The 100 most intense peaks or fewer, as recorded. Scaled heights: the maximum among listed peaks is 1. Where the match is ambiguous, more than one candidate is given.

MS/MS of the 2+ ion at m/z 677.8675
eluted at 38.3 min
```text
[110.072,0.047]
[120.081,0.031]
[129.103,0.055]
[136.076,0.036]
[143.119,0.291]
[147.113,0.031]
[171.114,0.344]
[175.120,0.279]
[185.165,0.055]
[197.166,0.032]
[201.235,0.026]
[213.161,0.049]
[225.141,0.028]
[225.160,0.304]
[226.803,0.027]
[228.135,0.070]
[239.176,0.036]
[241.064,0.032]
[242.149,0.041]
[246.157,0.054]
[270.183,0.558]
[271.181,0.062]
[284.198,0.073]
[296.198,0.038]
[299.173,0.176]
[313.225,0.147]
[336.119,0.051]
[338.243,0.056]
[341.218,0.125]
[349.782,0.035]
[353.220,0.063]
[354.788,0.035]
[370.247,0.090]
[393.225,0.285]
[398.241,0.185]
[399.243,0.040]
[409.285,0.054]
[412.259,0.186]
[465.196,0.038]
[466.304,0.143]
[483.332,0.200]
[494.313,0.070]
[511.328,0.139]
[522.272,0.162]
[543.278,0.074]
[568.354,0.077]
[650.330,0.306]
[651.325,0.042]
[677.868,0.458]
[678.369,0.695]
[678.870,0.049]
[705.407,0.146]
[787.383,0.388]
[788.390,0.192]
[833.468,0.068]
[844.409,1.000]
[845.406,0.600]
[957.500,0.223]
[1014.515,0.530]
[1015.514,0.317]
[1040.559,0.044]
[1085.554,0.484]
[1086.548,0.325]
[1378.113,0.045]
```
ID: GLVAGLGHQEFAR
Confidence in the match: 99%
Other contenders: nothing close
Chemical formula: C60H95N19O17
Precursor mass error: +3.8 ppm
Intensity explained: 83%
Explained peaks:
110.072,Imm-H
120.081,Imm-F
143.119,a2
171.114,b2
175.120,y1
185.165,int. LV-CO
213.161,int. LV
228.135,int. VAG
242.149,int. AGL
246.157,y2
270.183,b3
284.198,int. LVA
299.173,int. AGLG
313.225,a4
341.218,b4
370.247,a5
393.225,y3
398.241,b5
399.243,b5 13C
483.332,a6
511.328,b6
522.272,y4
543.278,y10 2+
568.354,b7
650.330,y5
677.868,parent 2+
678.369,parent 2+ 13C
678.870,parent 2+ 13C2
705.407,b8
787.383,y6
788.390,y6 13C
833.468,b9
844.409,y7
845.406,y7 13C
957.500,y8
1014.515,y9
1015.514,y9 13C
1085.554,y10

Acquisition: The sample was taken from Homo sapiens. Tandem mass spectra were obtained by HCD.